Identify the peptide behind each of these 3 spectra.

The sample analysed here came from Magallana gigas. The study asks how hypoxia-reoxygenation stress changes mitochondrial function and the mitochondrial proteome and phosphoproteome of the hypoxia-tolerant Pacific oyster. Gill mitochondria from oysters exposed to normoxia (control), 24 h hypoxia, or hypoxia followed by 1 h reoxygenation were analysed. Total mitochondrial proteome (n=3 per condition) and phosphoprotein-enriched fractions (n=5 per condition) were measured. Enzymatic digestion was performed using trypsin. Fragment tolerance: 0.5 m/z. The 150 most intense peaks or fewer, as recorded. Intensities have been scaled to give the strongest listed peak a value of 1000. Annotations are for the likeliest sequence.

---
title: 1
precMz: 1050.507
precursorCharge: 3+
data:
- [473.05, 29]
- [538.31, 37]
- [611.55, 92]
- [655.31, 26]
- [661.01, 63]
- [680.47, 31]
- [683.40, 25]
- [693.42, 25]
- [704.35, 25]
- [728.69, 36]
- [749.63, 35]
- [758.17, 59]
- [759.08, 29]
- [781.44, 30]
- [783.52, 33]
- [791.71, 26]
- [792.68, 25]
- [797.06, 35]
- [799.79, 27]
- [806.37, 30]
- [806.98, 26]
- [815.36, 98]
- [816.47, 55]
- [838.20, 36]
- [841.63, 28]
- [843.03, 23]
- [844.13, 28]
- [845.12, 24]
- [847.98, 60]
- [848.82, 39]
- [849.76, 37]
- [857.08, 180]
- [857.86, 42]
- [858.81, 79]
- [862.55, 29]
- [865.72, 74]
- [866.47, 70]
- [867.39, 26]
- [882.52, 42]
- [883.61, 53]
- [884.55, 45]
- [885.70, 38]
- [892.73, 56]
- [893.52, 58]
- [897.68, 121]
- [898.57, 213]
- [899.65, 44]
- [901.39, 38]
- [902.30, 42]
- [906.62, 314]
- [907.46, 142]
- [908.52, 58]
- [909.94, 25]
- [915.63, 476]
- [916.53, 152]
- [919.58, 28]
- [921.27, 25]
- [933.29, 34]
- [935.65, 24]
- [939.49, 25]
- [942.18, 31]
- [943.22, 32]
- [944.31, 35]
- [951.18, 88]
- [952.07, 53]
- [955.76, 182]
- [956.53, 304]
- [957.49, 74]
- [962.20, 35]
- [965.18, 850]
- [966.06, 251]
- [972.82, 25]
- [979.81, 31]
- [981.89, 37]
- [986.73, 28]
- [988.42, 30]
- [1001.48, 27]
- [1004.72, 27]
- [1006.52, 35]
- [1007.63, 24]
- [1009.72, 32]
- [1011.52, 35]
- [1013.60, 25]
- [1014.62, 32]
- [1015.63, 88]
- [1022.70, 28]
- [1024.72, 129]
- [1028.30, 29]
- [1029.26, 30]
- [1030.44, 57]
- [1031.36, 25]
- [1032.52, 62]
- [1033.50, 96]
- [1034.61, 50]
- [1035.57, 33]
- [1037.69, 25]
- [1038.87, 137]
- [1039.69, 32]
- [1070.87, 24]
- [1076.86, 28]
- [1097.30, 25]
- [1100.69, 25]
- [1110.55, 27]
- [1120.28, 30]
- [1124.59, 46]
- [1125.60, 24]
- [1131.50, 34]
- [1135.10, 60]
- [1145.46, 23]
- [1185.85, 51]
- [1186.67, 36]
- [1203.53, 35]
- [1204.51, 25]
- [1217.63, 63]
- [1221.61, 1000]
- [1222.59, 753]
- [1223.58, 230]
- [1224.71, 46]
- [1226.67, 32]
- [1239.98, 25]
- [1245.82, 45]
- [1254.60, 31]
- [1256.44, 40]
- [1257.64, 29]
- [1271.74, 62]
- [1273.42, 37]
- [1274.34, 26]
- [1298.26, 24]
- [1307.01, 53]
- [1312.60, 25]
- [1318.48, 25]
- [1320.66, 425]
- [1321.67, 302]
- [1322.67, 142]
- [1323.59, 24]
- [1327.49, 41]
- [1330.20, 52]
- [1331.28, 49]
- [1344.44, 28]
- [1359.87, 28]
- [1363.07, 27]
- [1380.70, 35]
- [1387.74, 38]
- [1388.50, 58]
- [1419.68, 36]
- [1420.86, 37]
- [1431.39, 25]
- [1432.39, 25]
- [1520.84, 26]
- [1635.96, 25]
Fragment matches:
y4: 538.31
y7: 781.44
y8: 882.52
y9: 1011.52
y10: 1124.59
y11: 1221.61
y11++: 611.55
y12: 1320.66
y13: 1419.68
y14: 1520.84
b14++: 815.36
b16++: 915.63
b17++: 965.18
b15-H2O++: 857.08
b16-H2O++: 906.62
y10 M+1: 1125.60
y11 M+1: 1222.59
y12 M+1: 1321.67
y13 M+1: 1420.86
Potential peptides:
- QC(cam)SDPWDREVAGLDTVVPLETTAAYDIK - very high, 99%
Formula: C137H213N35O48S
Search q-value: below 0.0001
Neutral mass: 3148.499 Da

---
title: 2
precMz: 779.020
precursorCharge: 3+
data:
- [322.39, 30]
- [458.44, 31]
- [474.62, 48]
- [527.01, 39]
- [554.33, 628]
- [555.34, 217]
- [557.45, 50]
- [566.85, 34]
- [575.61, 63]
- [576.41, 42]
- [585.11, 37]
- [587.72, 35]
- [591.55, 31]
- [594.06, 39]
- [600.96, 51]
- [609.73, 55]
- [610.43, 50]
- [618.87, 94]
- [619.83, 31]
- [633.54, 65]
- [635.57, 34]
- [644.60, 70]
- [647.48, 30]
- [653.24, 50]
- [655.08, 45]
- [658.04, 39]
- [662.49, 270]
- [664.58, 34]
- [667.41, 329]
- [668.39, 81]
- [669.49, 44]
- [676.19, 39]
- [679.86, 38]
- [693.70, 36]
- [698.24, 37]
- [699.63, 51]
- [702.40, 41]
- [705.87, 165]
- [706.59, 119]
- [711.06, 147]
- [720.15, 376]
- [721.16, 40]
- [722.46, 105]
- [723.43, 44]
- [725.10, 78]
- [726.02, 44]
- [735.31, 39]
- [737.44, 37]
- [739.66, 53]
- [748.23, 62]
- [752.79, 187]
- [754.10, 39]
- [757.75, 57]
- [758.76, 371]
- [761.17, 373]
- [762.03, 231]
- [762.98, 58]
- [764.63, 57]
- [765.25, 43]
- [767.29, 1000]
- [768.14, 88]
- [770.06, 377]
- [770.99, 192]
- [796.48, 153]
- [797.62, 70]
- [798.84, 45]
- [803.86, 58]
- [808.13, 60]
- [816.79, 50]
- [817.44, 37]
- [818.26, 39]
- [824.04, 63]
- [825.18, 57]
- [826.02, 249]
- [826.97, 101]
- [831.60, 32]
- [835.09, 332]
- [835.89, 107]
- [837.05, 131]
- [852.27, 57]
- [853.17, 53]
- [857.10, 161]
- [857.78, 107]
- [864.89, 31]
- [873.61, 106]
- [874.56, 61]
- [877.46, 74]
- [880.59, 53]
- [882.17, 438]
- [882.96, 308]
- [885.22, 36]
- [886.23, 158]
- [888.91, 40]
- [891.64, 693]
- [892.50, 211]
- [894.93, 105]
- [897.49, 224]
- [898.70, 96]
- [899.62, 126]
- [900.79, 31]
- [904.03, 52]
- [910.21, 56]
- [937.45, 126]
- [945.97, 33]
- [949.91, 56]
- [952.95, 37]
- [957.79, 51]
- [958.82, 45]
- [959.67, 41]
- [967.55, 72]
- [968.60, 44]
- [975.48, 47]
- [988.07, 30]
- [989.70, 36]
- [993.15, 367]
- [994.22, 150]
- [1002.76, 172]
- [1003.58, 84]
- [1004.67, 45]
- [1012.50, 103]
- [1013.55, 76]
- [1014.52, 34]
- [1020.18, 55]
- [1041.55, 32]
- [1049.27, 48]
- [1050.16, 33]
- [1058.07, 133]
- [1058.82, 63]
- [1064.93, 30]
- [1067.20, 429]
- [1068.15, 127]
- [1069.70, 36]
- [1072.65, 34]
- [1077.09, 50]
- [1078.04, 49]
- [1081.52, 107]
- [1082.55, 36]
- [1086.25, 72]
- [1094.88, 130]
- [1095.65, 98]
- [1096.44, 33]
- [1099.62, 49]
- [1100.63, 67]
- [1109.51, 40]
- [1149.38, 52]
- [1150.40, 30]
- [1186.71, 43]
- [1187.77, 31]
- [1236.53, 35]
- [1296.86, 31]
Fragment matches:
y4: 554.33
y5: 667.41
y6: 796.48
y7: 897.49
y8: 1012.50
y9: 1099.62
y12++: 722.46
y17++: 1002.76
y18++: 1067.20
b11: 1236.53
b11++: 618.87
b12++: 662.49
b13++: 720.15
b14++: 770.06
b15++: 835.09
b16++: 891.64
b19++: 1094.88
y9-H2O: 1081.52
y18-H2O++: 1058.07
b13-H2O++: 711.06
b15-H2O++: 826.02
y4 M+1: 555.34
y5 M+1: 668.39
y6 M+1: 797.62
Potential peptides:
- TTESEQTDKESSDTELPFYK - very high, 99%
Formula: C99H151N23O42
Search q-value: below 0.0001
Species: Magallana gigas
Neutral mass: 2334.038 Da

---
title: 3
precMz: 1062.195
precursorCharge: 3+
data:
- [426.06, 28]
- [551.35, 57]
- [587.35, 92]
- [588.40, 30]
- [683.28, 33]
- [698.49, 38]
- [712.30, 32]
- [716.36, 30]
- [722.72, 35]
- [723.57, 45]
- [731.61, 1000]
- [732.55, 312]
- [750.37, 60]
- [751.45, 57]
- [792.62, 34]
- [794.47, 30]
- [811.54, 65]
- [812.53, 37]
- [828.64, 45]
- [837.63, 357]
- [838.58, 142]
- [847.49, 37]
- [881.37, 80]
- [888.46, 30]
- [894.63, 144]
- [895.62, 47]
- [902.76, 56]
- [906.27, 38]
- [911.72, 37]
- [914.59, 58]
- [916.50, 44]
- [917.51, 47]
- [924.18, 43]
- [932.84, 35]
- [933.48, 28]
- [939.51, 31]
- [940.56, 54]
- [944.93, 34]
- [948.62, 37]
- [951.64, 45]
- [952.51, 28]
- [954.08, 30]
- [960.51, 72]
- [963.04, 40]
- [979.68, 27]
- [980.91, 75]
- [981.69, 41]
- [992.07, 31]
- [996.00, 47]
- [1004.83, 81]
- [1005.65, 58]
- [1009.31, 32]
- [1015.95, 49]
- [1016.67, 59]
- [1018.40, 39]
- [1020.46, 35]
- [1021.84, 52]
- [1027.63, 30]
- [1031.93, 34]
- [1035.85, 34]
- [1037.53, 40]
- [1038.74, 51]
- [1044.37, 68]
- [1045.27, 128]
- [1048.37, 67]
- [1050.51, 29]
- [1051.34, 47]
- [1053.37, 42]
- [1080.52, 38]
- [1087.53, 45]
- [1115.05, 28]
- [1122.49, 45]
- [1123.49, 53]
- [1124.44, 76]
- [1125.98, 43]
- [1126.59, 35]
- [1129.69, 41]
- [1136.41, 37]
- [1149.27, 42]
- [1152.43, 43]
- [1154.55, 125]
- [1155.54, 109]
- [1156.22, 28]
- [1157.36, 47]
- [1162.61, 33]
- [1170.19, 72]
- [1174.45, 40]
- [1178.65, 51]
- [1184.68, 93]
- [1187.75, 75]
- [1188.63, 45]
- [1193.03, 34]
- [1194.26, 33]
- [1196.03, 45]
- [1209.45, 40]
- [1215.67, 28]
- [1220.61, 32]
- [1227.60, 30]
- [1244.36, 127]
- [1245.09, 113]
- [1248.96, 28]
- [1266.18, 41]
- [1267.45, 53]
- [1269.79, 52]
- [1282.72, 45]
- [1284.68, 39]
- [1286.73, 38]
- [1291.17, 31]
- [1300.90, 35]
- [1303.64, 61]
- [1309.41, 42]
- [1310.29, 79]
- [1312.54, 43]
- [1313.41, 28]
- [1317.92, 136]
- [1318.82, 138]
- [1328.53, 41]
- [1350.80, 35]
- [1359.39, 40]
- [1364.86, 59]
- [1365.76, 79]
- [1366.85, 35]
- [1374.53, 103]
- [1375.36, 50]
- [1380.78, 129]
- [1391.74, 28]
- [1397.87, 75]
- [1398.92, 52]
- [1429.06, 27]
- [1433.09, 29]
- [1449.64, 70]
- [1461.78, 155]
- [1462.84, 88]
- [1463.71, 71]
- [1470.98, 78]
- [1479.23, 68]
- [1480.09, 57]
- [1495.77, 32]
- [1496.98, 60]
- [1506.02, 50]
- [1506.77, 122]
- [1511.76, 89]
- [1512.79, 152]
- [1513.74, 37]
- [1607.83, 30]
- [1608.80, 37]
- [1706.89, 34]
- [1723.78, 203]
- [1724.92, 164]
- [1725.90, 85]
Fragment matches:
y5: 587.35
y6: 750.37
y7: 881.37
y10: 1154.55
y13: 1461.78
y13++: 731.61
y15++: 837.63
y16++: 894.63
y22++: 1244.36
y23++: 1317.92
y24++: 1374.53
y26++: 1479.23
b5: 551.35
b6: 698.49
b7: 811.54
b8: 939.51
b11: 1282.72
b13: 1511.76
b14: 1608.80
b15: 1723.78
b12-NH3: 1380.78
y5 M+1: 588.40
b7 M+1: 812.53
y10 M+1: 1155.54
y13 M+1: 1462.84
b15 M+1: 1724.92
Potential peptides:
- NIPLIFLQNTQDNPDPPLSGEMYGNQLR - very high, 99%
Formula: C140H218N38O45S
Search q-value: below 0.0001
Neutral mass: 3183.563 Da